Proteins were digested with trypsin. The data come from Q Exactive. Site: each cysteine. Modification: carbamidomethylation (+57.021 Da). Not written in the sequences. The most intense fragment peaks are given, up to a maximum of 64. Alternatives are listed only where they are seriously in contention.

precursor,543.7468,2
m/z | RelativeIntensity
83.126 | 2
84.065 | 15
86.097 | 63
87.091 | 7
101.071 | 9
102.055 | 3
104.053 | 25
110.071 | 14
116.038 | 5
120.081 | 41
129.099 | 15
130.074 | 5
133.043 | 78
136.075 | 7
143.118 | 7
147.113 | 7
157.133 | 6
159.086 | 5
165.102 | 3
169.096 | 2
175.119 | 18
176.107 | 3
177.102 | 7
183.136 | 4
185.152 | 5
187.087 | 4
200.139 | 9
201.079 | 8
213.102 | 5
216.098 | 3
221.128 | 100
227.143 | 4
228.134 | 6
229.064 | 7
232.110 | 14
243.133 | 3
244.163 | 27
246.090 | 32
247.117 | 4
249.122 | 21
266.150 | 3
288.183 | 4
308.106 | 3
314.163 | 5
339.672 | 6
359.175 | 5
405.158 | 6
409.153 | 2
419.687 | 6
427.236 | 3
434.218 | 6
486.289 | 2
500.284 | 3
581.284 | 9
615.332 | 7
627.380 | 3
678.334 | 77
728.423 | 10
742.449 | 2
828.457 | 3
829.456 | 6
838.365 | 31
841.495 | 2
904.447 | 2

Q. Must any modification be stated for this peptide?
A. No modification to report.

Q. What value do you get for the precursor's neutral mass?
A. Mass (neutral) 1085.479 Da, computed as (m/z − 1.00728) × 2.

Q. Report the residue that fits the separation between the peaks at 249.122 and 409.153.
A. Peak-to-peak difference 160.031; matches cysteine (C) with carbamidomethylation, residue mass 160.031.

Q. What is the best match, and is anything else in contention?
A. TFCPFCVR (99%)

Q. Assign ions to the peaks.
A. 221.128 = a2, 133.043 = C(cam) immonium, 678.334 = y5, 120.081 = F immonium, 838.365 = y6, 249.122 = b2, 175.119 = y1, 581.284 = y4, 339.672 = y5^2, 419.687 = y6^2, 434.218 = y3, 405.158 = internal-FCP, 409.153 = b3

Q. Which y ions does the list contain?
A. y1, y3, y4, y5 and y6.

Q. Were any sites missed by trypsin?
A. No missed sites.